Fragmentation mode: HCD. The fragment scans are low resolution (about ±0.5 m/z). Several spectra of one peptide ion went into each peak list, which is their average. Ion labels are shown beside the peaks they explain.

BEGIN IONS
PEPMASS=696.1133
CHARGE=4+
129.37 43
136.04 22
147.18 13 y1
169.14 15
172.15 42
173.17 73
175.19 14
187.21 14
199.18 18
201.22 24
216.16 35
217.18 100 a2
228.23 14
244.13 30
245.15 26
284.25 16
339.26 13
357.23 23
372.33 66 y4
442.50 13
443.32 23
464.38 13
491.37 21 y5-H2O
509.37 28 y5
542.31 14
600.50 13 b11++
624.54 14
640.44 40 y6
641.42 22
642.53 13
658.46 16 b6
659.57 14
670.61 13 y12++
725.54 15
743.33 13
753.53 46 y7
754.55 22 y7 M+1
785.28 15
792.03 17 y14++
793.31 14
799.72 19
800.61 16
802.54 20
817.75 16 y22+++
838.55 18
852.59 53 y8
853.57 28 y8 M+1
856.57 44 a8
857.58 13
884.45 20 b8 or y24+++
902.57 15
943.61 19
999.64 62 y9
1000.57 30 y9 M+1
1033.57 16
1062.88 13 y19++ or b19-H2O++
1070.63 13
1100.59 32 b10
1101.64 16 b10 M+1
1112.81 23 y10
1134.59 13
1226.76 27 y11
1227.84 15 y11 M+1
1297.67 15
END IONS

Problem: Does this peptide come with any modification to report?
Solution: No, there is none to report.

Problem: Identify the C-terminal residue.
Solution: K = lysine.

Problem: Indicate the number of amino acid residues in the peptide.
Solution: 25 residues.

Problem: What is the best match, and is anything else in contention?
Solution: {"MISKPTPETDVNEINLFVLMHPAGK": 0.99}

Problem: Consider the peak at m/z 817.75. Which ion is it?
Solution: For m/z 817.75, the assignment is y22+++: the last 22 residues (KPTPETDVNEINLFVLMHPAGK), charge 3+.

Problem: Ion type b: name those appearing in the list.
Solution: b6, b10 and b11.